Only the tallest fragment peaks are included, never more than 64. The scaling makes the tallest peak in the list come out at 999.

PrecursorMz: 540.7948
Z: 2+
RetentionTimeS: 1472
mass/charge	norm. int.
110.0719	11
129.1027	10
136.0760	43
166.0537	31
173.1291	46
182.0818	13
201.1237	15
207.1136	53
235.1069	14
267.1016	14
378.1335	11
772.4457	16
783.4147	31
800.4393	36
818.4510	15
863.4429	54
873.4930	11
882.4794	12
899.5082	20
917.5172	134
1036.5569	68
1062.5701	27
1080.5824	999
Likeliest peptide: TVSRAREVY
Chance of being right: 0.90
PTMs: none
Chemical formula: C46H77N15O15
Monoisotopic mass: 1079.5724 Da
Precursor error: +2.5 ppm
Bonds covered: 3 of 8
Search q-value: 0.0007
Taxon: Homo sapiens
Observed mass: 1079.575 Da
Stretches of unproven order: T1-V2, S3-E7
Ion assignments: Imm-Y 136.08 | a_2 173.13 | y_1 182.08 | b_2 201.12 | a_7 772.45 | b_7-NH3 783.41 | b_7 800.44 | y_7-NH3 863.44 | b_8-NH3 882.48 | b_8 899.51 | p 1080.58

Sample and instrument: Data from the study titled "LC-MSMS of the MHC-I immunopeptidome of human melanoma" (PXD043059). The sample analysed here came from Homo sapiens. Experimental condition: extract: MHC class I immunoprecipitated peptides. Protease: none. Tandem mass spectra were obtained on orbitrap.